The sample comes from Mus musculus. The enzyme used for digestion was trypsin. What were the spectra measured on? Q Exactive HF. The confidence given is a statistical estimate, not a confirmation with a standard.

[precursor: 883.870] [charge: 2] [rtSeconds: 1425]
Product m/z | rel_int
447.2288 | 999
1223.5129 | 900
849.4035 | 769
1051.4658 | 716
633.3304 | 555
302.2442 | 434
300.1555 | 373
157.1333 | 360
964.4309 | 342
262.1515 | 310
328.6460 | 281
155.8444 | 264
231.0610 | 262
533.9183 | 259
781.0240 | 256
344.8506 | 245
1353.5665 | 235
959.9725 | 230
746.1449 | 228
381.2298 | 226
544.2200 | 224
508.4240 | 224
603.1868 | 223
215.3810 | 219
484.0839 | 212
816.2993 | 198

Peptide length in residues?
Peptide length = 17 residues.

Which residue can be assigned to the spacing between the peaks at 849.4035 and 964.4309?
The residue mass of aspartate (D) is 115.0269, which matches the gap of 115.0274.

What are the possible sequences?
1) LADDEGDSDSESVGQSR, almost certain, 99%

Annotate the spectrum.
- a2+, 157.1333
- internal DD, 231.0610
- y2+, 262.1515
- b3+, 300.1555
- y4+, 447.2288
- b5+, 544.2200
- y6+, 633.3304
- y8+, 849.4035
- y9+, 964.4309
- y10+, 1051.4658
- y12+, 1223.5129

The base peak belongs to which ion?
m/z 447.2288 is labelled y4+, which refers to the last 4 residues (GQSR), charge 1+.